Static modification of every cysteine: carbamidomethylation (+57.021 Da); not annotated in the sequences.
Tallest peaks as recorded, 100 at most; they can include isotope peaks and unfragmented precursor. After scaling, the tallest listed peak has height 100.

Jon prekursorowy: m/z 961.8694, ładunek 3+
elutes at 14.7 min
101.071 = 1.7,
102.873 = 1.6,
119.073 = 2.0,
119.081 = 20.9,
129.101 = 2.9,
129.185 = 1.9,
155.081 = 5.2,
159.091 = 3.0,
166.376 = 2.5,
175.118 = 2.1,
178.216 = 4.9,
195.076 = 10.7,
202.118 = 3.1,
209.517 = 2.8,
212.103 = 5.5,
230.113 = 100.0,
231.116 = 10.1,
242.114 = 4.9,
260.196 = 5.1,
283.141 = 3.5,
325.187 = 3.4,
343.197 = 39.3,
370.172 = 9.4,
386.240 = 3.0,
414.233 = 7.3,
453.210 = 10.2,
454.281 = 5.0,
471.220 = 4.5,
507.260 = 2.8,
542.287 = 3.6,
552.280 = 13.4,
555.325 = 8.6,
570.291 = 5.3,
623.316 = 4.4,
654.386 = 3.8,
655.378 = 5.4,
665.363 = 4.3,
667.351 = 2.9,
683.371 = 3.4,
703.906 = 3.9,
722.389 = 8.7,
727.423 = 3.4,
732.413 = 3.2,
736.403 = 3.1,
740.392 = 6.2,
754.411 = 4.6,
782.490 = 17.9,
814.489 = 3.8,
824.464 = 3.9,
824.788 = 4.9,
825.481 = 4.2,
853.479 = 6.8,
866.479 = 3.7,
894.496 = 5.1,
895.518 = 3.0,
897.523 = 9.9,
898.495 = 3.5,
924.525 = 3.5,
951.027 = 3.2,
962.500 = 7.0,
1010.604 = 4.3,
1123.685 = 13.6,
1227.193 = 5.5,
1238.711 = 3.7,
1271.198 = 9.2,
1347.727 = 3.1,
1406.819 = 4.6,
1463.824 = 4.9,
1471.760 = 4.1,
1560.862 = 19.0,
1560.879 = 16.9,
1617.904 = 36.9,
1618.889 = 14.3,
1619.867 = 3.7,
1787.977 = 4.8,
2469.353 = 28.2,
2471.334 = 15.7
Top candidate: TQIAPGSQTVLGIGPGPADLIDKVTGHLK
Est. probability: 99%
Mods: none | Share of listed intensity explained: 63% | Bond coverage: 18 of 28 | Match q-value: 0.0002 | Measured neutral mass: 2882.586 Da | Residues the ladder does not order: T1-Q2, P5-L11, G12-I13, G26-H27, L28-K29
Assignments:
b2: 230.113
b3: 343.197
y16: 1617.904
b26-18: 2469.353
y7: 782.490
y15: 1560.879
y10: 1123.685
b2 isotope: 231.116
y8: 897.523
internal PGSQ: 370.172
y26^2: 1271.198
y5: 555.325
b4: 414.233
b2-18: 212.103
y25-17^2: 1227.193
y12^2: 655.378
internal PGSQTV: 570.291
internal PG: 155.081
y18^2: 894.496
y2: 260.196
y4: 454.281
internal PGS: 242.114
y14: 1463.824
y18: 1787.977
y13: 1406.819
internal PGSQT: 471.220
y9: 1010.604
y13^2: 703.906
y6: 654.386
y11: 1238.711
b3-18: 325.187
y14^2: 732.413
a2: 202.118
a4: 386.240
y1-18: 129.101
Imm-Q: 101.071

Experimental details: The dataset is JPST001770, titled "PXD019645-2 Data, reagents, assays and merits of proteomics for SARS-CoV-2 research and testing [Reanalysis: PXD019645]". The peptides result from digestion with trypsin. The experiment used Orbitrap Fusion Lumos as its mass spectrometer.